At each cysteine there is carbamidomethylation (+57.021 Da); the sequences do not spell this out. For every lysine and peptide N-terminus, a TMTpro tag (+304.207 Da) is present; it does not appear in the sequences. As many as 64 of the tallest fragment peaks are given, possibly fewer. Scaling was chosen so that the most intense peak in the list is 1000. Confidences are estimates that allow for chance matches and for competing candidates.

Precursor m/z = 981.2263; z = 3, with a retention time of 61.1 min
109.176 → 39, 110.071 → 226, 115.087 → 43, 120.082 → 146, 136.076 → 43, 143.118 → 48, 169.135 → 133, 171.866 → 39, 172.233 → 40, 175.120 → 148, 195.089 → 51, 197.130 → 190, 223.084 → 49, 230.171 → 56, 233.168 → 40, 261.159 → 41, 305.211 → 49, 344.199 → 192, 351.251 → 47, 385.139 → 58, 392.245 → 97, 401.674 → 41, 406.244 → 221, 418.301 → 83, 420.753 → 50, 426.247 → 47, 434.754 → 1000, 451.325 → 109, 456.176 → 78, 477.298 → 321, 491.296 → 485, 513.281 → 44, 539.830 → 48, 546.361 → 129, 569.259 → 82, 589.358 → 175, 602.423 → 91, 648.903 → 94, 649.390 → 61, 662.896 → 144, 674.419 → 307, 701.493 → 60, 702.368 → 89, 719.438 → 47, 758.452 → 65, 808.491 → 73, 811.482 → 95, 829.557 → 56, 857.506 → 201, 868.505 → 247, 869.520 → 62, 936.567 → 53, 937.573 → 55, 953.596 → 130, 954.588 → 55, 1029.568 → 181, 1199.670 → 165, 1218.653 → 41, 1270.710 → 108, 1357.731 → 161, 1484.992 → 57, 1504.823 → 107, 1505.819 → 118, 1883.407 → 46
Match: LQQHGIPVFIFSAGIGDVLEEVIR
Probability: 0.99
Chemical formula: C130[13C]7H218N32[15N]2O37
Calculated monoisotopic mass: 2940.6398 Da
Error: +5.9 ppm
Share of listed intensity explained: 70%
Source protein: Cytosolic 5'-nucleotidase 3A (Nt5c3a, Q9D020)
Species: Mus musculus
Order not shown by the fragments: G14-I15, G16-D17, L19-I23
Marked peaks: 110.071 = H immonium, 120.082 = F immonium, 169.135 = int. PV-CO, 175.120 = y1, 195.089 = int. HG, 197.130 = int. PV, 233.168 = int. FI-CO, 261.159 = int. FI, 344.199 = int. PVF, 406.244 = b4++, 418.301 = b1, 420.753 = y7-NH3++, 426.247 = b5-NH3++, 434.754 = b5++, 491.296 = b6++, 539.830 = b7++, 546.361 = b2, 589.358 = b8++, 662.896 = b9++, 674.419 = b3, 719.438 = b10++, 758.452 = y6, 811.482 = b4, 857.506 = y7, 868.505 = b5, 1029.568 = y9, 1199.670 = y11, 1270.710 = y12, 1357.731 = y13, 1504.823 = y14, 1505.819 = y14 iso1
Another precursor seems to contribute: ALIVQYEVEATILGEMGDPMLGER/3 at m/z 980.19, with 602.423 = b3, 701.493 = b4, 702.368 = y6, 829.557 = b5

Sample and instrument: Organism of origin: Mus musculus. The peptides result from digestion with trypsin. Instrument = Orbitrap Fusion Lumos.